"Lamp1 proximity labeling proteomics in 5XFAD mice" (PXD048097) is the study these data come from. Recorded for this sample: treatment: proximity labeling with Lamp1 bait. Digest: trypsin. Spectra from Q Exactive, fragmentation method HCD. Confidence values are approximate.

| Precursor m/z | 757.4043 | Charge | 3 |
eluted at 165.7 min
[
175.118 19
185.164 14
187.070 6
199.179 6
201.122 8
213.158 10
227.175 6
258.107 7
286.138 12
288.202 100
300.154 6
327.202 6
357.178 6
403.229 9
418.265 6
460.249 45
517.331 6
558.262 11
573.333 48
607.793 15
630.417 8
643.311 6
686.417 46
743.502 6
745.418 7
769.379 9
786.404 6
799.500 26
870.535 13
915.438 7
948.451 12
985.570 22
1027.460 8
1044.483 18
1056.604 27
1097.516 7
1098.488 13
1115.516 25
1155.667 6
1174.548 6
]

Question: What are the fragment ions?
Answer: 175.118 y1; 288.202 y2; 403.229 y3; 460.249 y4; 573.333 y5; 686.417 y6; 799.500 y7; 870.535 y8; 985.570 y9; 1056.604 y10; 1155.667 y11; 213.158 b2; 327.202 b3; 786.404 b8; 915.438 b9; 1044.483 b10; 1115.516 b11; 1027.460 b10-NH3; 1097.516 b11-H2O; 1098.488 b11-NH3; 185.164 a2; 187.070 int AD; 199.179 int LL-CO; 227.175 int LL; 258.107 int ADA; 286.138 int VAD; 300.154 int EAV; 357.178 int AVAD

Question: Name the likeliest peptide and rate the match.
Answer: VLNTGSDVEEAVADALLLGDIR (confidence 0.99)